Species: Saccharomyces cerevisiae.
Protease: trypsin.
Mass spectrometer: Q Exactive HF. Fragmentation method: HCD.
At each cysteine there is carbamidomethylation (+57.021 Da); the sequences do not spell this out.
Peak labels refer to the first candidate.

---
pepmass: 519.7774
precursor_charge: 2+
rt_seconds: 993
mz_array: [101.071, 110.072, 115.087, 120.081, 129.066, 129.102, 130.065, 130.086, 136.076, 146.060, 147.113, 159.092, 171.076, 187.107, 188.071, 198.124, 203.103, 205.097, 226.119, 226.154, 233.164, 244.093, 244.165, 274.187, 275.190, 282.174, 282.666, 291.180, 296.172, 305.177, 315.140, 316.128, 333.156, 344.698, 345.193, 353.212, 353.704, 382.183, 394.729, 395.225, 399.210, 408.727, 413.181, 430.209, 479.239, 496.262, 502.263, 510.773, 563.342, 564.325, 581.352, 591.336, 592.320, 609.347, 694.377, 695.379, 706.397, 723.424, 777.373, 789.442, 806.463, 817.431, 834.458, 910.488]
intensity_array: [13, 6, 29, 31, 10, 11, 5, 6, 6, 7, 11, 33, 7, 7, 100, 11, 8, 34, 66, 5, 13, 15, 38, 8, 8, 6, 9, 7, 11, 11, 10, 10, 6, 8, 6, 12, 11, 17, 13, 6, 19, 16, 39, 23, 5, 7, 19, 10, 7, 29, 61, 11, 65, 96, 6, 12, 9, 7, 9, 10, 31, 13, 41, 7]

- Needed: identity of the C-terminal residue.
  That is tryptophan (W).

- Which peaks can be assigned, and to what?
  205.097 (y1+); 333.156 (y2+); 430.209 (y3+); 910.488 (y7+); 399.210 (b3+); 496.262 (b4+); 609.347 (b5+); 305.177 (b5++); 706.397 (b6+); 353.704 (b6++); 834.458 (b7+); 316.128 (y2-NH3+); 413.181 (y3-NH3+); 382.183 (b3-NH3+); 479.239 (b4-NH3+); 591.336 (b5-H2O+); 592.320 (b5-NH3+); 296.172 (b5-H2O++); 344.698 (b6-H2O++); 345.193 (b6-NH3++); 817.431 (b7-NH3+); 408.727 (b7-H2O++); 101.071 (a1+); 581.352 (a5+); 806.463 (a7+); 510.773 (prec-H2O++); 198.124 (internal-PQ-CO); 226.119 (internal-PQ); 159.092 (W immonium)

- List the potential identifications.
  QNRPLPQW (prob. 99%)

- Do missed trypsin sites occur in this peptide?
  Missed sites: 0.

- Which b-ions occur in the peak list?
  b3, b4, b5, b6 and b7.